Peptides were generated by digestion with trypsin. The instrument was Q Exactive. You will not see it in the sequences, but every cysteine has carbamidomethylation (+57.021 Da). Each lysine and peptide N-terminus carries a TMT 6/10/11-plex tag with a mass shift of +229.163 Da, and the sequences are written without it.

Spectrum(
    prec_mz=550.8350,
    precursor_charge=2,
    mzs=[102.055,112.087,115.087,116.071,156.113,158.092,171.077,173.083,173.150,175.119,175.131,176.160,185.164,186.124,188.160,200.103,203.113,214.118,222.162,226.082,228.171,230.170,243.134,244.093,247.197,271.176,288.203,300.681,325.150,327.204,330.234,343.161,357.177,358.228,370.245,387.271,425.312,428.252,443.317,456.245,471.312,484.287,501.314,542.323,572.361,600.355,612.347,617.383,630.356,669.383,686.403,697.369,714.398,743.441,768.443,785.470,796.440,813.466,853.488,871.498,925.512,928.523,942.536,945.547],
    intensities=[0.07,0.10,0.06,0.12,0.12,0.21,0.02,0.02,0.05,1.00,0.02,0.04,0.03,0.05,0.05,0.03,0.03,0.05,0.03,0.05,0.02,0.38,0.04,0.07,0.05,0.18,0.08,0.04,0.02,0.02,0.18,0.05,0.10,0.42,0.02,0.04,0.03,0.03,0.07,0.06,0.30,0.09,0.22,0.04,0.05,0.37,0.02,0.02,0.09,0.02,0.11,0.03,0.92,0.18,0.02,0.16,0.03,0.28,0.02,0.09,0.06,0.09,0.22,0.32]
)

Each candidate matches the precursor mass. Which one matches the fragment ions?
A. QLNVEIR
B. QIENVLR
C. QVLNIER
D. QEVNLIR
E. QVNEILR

Option B. The counts of b and y ions that match are 7 for A, 11 for B, 3 for C, 5 for D and 5 for E.

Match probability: 0.99
Labelled peaks:
175.119 → y1
288.203 → y2
387.271 → y3
501.314 → y4
630.356 → y5
743.441 → y6
358.228 → b1
471.312 → b2
600.355 → b3
714.398 → b4
813.466 → b5
158.092 → y1-NH3
271.176 → y2-NH3
370.245 → y3-NH3
484.287 → y4-NH3
612.347 → y5-H2O
697.369 → b4-NH3
796.440 → b5-NH3
330.234 → a1
443.317 → a2
572.361 → a3
686.403 → a4
785.470 → a5
542.323 → precursor-NH3^2
186.124 → int(NV-CO)
214.118 → int(NV)
226.082 → int(EN-H2O)
243.134 → int(IE)
244.093 → int(EN)
325.150 → int(ENV-H2O)
327.204 → int(NVL)
343.161 → int(ENV)
357.177 → int(IEN)
456.245 → int(IENV)
102.055 → Imm-E
112.087 → Imm-R-NH3
230.170 → cleaved tag